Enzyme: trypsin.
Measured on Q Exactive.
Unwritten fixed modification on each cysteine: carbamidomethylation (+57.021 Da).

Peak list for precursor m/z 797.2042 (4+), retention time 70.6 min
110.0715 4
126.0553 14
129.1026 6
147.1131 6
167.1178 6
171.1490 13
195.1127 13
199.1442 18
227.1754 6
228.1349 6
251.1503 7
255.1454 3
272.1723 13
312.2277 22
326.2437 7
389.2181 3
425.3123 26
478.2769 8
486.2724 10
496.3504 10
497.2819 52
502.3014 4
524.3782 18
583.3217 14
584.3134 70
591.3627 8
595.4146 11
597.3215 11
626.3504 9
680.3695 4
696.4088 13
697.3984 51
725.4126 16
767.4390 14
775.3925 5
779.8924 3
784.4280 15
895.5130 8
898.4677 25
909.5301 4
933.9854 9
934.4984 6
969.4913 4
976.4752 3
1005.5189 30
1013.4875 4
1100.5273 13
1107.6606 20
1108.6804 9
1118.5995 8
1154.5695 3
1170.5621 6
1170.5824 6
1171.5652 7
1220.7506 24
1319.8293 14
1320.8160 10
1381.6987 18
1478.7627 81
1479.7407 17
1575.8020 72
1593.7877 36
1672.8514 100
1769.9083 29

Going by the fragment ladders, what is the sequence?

The precursor ion (m/z 797.2042, charge 4+) has a neutral mass of 3184.788 Da.

Here is the y series, read from the C-terminus and starting from water plus a proton (19.018):
y2 272.1723: +253.1545 = a gap, perhaps P + R
y4 497.2819: +225.1096 = a gap, perhaps P + Q
y5 584.3134: +87.0315 = S
y6 697.3984: +113.0850 = L/I
y7 784.4280: +87.0296 = S
y8 898.4677: +114.0397 = N
y9 1013.4875: +115.0198 = D
y10 1100.5273: +87.0398 = S
y11 1171.5652: +71.0379 = A
y13 1381.6987: +210.1335 = a gap, perhaps L/I + P
y14 1478.7627: +97.0640 = P
y15 1575.8020: +97.0393 = P
y16 1672.8514: +97.0494 = P
y17 1769.9083: +97.0569 = P
From the end of the y ladder to the whole peptide (MH+): 1415.89 = residues not identified by this step

The b series is read from the N-terminus and starts from a proton (1.007):
b2 199.1442: +198.1369 = maybe V + V
b3 312.2277: +113.0835 = L/I
b4 425.3123: +113.0846 = L/I
b5 524.3782: +99.0659 = V
b6 595.4146: +71.0364 = A
b? 1107.6606: +512.2460 = residues not identified by this step
b? 1220.7506: +113.0900 = L/I
b? 1319.8293: +99.0787 = V

Between the cleavages of b 1319.8293 and y 1769.9083, by the precursor mass: 97.06 = P

So far the sequence reads <198.1369>LLVA<512.2460>LVPPPPP<210.1335>ASDNSLS<225.1096><253.1545>, with masses in place of the unread parts. Read L as L or I.

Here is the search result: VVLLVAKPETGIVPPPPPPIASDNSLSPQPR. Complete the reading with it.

198.1369 = VV (calculated 198.137)
512.2460 = KPETG (calculated 512.259)
210.1335 = PI (calculated 210.137)
225.1096 = PQ (calculated 225.111)
253.1545 = PR (calculated 253.154)
Whole peptide: calculated 3184.786 Da, measured 3184.788.

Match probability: 99%
Matched peaks:
internal PP-CO: 167.1178
a2: 171.1490
internal PP: 195.1127
b2: 199.1442
internal LL: 227.1754
y2-NH3: 255.1454
y2: 272.1723
b3: 312.2277
internal VLL: 326.2437
internal PPPP: 389.2181
b4: 425.3123
internal PPPPP: 486.2724
y4: 497.2819
internal PPPPI: 502.3014
b5: 524.3782
internal PPPPPP: 583.3217
y5: 584.3134
b6: 595.4146
internal PETGIV: 597.3215
y6-NH3: 680.3695
y6: 697.3984
y15-NH3^2+: 779.8924
y7: 784.4280
y8: 898.4677
y18^2+: 933.9854
y9: 1013.4875
y10: 1100.5273
b11: 1107.6606
y11: 1171.5652
b12: 1220.7506
b13: 1319.8293
y13: 1381.6987
y14: 1478.7627
y15: 1575.8020
y16: 1672.8514
y17: 1769.9083